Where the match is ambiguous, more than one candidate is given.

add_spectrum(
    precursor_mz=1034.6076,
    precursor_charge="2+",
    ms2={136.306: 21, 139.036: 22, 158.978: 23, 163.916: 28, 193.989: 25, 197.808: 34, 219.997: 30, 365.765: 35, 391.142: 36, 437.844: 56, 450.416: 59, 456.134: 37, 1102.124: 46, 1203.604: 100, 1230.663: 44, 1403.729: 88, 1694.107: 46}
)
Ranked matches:
1) IIVLLLTVDAIEGVDVMVR [60%]
Observed mass: 2067.201 Da
Peak labels: 1203.604 is y11 | 1403.729 is y13

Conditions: The sample material stems from Arabidopsis thaliana. Conditions of this sample: strain: Col-0; extract: anti-YFP co-immunoprecipitate. Enzyme: trypsin. The mass spectrometer used for acquisition was Q Exactive. Note that fragments of known charge are reported as if singly charged.